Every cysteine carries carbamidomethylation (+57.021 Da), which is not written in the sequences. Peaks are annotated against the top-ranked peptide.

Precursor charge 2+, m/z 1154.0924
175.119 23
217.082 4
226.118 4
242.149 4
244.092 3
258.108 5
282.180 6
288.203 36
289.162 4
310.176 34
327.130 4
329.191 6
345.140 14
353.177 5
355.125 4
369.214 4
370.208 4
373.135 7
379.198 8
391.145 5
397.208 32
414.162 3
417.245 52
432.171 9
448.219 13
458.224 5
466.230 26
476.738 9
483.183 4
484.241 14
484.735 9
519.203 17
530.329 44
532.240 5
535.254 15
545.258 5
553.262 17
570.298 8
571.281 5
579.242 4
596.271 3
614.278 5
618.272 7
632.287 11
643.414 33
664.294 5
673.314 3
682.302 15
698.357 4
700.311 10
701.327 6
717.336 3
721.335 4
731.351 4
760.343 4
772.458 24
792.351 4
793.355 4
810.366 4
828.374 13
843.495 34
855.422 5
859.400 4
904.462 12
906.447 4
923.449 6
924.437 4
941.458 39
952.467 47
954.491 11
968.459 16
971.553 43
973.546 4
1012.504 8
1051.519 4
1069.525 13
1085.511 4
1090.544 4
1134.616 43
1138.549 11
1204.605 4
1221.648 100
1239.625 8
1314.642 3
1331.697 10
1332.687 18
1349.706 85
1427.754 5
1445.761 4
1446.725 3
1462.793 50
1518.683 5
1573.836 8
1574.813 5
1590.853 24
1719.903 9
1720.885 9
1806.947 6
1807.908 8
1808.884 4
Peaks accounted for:
175.119  y1
217.082  int(SE)
242.149  int(QL)
258.108  int(EQ)
288.203  y2
310.176  b3-NH3
327.130  int(SEQ-H2O)
345.140  int(SEQ)
370.208  int(QLQ)
391.145  int(SSSE)
397.208  b4-NH3
417.245  y3
432.171  int(SSEQ)
458.224  int(SEQL)
484.241  b5-NH3
530.329  y4
643.414  y5
700.311  b7-NH3
717.336  b7
772.458  y6
828.374  b8-NH3
843.495  y7
941.458  b9-NH3
971.553  y8
1069.525  b10-NH3
1134.616  y9
1221.648  y10
1331.697  y11-H2O
1332.687  y11-NH3
1349.706  y11
1445.761  y12-NH3
1462.793  y12
1573.836  y13-NH3
1590.853  y13
1719.903  y14
Possible sequences:
1. QVVSSSEQLQSYQAEIIELR: almost certain, 99%
Precursor mass error: -2.2 ppm
Intensity explained: 64%
Precursor neutral mass: 2306.170 Da
Order not shown by the fragments: Q1-S6

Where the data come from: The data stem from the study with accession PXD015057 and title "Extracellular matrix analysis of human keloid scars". The biological source of the sample is Homo sapiens. Conditions of this sample: material: dermis (de-epithelialized skin); extract: 4 M guanidine hydrochloride (integral ECM fraction). Digestion of the proteins employed trypsin. Data acquired on Q Exactive.